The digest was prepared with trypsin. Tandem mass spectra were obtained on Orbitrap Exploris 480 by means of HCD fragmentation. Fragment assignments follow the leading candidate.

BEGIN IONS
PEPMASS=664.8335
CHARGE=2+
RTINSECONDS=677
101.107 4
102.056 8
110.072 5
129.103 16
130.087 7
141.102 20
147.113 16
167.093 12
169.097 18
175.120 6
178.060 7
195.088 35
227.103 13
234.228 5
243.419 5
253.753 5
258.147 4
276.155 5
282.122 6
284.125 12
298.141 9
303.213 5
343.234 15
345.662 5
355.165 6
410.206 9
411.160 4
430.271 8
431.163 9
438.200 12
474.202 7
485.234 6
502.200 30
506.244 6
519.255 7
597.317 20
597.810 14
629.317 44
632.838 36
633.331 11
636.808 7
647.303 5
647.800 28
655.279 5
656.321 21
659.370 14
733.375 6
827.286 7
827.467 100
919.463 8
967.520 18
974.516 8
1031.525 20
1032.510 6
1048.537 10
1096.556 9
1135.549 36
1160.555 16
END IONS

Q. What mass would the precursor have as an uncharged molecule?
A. A neutral mass of 1327.652 Da follows from (m/z − 1.00728) × 2.

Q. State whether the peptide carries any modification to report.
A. Yes. On the peptide: oxidation on M5.

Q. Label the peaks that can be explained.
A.
m/z 147.113: y_1 +K
m/z 343.234: y_3 +PV
m/z 430.271: y_4 +S
m/z 659.370: y_6 +TQ
m/z 827.467: y_8 +PA
m/z 974.516: y_9 +M[+15.9949]
m/z 1031.525: y_10 +G
m/z 1160.555: y_11 +E
m/z 629.317: y_12 2+ +P
m/z 169.097: b_2 +AP
m/z 298.141: b_3 +E
m/z 355.165: b_4 +G
m/z 502.200: b_5 +M[+15.9949]
m/z 129.103: y_1-H2O
m/z 130.087: y_1-NH3
m/z 967.520: y_10-CH4SO
m/z 597.317: y_12-CH4SO 2+
m/z 438.200: b_5-CH4SO
m/z 141.102: a_2
m/z 474.202: a_5
m/z 632.838: parent-CH4SO 2+
m/z 656.321: parent-NH3 2+
m/z 227.103: internal PE
m/z 284.125: internal PEG
m/z 431.163: internal PEGM[+15.9949]
m/z 485.234: internal PATQS
m/z 101.107: imm(K)
m/z 102.056: imm(E)

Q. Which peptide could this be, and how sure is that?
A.
#1 APEGM[+15.9949]PATQSPVK, 0.99

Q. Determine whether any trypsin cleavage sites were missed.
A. No, none.